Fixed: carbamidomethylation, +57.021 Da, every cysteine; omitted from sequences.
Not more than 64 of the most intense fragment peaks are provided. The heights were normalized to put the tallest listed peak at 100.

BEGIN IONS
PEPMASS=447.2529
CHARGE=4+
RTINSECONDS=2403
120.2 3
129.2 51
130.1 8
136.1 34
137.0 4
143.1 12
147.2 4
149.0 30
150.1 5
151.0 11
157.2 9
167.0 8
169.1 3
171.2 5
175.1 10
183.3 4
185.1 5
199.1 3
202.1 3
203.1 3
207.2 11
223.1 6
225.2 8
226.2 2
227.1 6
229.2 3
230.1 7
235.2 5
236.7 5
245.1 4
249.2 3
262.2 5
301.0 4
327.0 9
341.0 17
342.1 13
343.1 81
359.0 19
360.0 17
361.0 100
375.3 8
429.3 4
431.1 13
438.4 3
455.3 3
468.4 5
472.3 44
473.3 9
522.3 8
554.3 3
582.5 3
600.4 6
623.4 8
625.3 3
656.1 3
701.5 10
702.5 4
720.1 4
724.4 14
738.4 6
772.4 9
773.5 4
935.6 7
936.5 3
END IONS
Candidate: LAYKFDIYATKPLSR (very high)
Formula: C85H132N20O22
Calculated monoisotopic mass: 1784.9825 Da
Intensity explained: 27%
Backbone bonds with an ion: 13 of 14
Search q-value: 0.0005
Order not fixed by the main ion series: L1-A2
Marked peaks: 472.3 y4 | 136.1 immonium Y | 701.5 y6 | 175.1 y1 | 772.4 y7 | 157.2 a2 or y1-H2O | 473.3 y4 iso1 | 375.3 y3 | 623.4 b5 | 935.6 y8 | 738.4 b6 | 600.4 y5 | 262.2 y2 | 468.4 y8++ | 185.1 b2 | 702.5 y6 iso1 | 720.1 y12++ | 773.5 y7 iso1 | 936.5 y8 iso1 | 120.2 immonium F | 656.1 y11++ | 455.3 y4-NH3

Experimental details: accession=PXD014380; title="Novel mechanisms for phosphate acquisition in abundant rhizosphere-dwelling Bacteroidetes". Sample source (organism): Flavobacterium sp. 316. Recorded for this sample: strain: DSM2064 (UW101); treatment: phosphate replete; dose: 1.4 mM KH2PO4; medium: Minimal A medium with glucose. Enzyme: trypsin. Run on Orbitrap Fusion ETD. Fragment masses are of low resolution, good to about 0.5 m/z.